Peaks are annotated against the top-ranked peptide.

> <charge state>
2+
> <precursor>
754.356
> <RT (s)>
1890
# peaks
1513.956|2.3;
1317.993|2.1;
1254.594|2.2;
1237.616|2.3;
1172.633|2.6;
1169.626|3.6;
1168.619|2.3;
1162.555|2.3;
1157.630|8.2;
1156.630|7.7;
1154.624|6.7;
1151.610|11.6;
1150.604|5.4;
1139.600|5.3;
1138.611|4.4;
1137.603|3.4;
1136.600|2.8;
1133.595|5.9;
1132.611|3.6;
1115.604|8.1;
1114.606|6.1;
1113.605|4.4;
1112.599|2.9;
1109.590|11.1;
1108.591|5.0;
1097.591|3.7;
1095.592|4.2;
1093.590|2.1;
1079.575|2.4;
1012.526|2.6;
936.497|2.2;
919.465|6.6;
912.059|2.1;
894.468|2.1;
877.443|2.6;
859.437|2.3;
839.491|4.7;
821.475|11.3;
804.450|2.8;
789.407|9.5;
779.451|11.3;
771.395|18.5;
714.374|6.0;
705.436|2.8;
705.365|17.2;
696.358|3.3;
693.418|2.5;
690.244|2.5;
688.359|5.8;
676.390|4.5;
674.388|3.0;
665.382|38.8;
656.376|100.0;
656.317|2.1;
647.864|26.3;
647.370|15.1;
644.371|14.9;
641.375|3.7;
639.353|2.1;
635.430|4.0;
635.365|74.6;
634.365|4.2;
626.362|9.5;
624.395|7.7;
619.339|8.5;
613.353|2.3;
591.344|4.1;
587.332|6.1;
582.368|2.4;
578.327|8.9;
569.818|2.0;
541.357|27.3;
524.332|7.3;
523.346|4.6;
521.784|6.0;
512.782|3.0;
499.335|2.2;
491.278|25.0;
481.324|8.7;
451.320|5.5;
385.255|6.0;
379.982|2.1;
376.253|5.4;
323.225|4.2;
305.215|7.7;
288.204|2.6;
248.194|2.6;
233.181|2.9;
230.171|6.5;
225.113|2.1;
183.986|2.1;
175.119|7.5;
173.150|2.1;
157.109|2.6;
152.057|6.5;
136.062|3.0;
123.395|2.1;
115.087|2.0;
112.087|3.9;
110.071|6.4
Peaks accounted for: y1 +R (175.119) | y2 +L (288.204) | y4 +PR (541.357) | b1 +(tmtpro)-A (376.253) | b2 +D (491.278) | b4 +GA (619.339) | y1-H2O (157.109) | y4-H2O (523.346) | y4-NH3 (524.332) | y5-H3PO4 (624.395) | b5-H3PO4 (688.359) | a4 (591.344) | precursor-H3PO4^2+ (705.365) | imm. R-NH3 (112.087) | intact tag (305.215)
Rank 1: (tmtpro)-ADGAS(ph)T(ph)PRLR, firm, 99%
Elemental formula: C50[13C]7H101N17[15N]2O24P2
Calculated mass: 1506.6918 Da
Matched intensity: 18%
Backbone bonds with an ion: 6 of 9
Protein's organism: Homo sapiens
Order not fixed by the main ion series: G3-A4, S5-T6, P7-R8

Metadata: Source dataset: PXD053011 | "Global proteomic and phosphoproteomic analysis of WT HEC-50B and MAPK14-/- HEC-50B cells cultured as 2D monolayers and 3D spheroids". Sample origin: Homo sapiens. Sample details: strain: HEC-50B; material: cells; time: 12 days culture; extract: phosphopeptides (Fe-NTA enrichment); mixed conditions: wild type and MAPK14 knockout, 2D monolayer and 3D spheroid; fraction: 3. Digest: trypsin. The instrument in this experiment was Orbitrap Exploris 480; ions were fragmented by HCD.